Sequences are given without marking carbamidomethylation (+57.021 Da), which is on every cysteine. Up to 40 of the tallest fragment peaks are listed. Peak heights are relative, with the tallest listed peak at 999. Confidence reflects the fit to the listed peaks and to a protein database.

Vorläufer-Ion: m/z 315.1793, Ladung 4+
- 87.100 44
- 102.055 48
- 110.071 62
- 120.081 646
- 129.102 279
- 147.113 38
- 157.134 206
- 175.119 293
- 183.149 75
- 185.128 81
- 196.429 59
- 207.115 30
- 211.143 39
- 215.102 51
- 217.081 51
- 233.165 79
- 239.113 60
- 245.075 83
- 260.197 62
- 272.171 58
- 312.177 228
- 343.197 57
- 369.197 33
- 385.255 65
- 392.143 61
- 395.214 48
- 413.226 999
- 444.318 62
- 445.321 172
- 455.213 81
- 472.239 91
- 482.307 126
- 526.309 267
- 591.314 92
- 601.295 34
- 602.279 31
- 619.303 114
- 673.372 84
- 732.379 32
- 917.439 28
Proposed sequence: IKVDEFITHR (99%)
Mods: none | Elemental formula: C57H92N16O16 | Calculated mass: 1256.6877 Da | Precursor mass error: +0.3 ppm | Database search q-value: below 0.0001 | Measured neutral mass: 1256.688 Da
Labelled peaks:
- 175.119: y1
- 312.177: y2
- 413.226: y3
- 207.115: y3++
- 526.309: y4
- 673.372: y5
- 917.439: y7
- 732.379: b6
- 395.214: y3-H2O
- 215.102: int(VD)
- 217.081: int(DE-CO)
- 239.113: int(TH)
- 245.075: int(DE)
- 343.197: int(KVD)
- 392.143: int(DEF)
- 472.239: int(KVDE)
- 102.055: imm(E)
- 110.071: imm(H)
- 120.081: imm(F)

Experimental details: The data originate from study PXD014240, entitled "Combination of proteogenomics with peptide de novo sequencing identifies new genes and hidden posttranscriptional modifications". The sample under study is from Sordaria macrospora. Sample conditions: strain: R19027 (wild type); genotype: wild type; genome: PRJNA391581; material: mycelium; time: 7 days; medium: BMM liquid medium; method: trypsin digestion, pH 8. The protease used was trypsin.